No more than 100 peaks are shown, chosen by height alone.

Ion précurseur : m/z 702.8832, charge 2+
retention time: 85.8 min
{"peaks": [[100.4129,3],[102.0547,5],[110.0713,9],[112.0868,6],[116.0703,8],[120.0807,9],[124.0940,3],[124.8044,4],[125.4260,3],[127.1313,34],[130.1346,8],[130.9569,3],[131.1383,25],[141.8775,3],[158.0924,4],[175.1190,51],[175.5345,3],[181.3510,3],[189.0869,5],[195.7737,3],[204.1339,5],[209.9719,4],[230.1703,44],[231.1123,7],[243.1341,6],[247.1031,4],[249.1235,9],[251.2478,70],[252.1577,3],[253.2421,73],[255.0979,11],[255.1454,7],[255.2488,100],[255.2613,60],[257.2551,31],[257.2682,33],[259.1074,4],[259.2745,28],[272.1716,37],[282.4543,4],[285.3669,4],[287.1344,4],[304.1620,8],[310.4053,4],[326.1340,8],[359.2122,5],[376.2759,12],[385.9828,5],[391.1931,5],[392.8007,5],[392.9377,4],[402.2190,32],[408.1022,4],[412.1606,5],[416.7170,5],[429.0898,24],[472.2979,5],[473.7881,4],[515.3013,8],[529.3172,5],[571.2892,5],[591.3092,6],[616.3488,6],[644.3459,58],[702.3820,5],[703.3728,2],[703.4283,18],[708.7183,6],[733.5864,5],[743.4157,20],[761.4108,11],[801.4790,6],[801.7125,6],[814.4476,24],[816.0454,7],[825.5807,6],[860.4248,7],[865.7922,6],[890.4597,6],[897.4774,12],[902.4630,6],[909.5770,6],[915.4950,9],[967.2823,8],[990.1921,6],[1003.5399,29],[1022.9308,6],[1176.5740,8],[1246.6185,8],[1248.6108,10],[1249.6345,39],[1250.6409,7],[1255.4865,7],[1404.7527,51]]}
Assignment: [+229.1629]-GDLEVATVSER
ID confidence: firm
PTMs: a TMT 6/10/11-plex tag on the N-terminus | Matched intensity: 36% | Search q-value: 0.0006 | Protein: CAP-GLY domain containing linker protein 1a (A0A3Q2DMJ4) | Residues: 442-452 | Neutral mass: 1403.752 Da
Fragment matches: imm E at 102.05, imm R-NH3 at 112.09, reporter at 127.13, reporter at 130.13, reporter at 131.14, y1-NH3 at 158.09, y1 at 175.12, intact tag at 230.17, y2-NH3 at 287.13, y2 at 304.16, y3 at 391.19, b2 at 402.22, b3 at 515.30, y5 at 591.31, a4 at 616.35, b4 at 644.35, b5 at 743.42, y7 at 761.41, b6 at 814.45, y8 at 890.46, b7-H2O at 897.48, b7 at 915.50, y9 at 1003.54, precursor at 1404.75

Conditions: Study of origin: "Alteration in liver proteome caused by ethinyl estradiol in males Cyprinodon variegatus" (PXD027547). This sample is of Cyprinodon variegatus origin. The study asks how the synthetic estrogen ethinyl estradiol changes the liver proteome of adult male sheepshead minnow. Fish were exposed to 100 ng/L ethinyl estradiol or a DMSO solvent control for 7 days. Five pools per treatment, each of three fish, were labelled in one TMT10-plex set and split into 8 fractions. Proteins were proteolysed with trypsin. The spectra were recorded on LTQ Orbitrap Elite.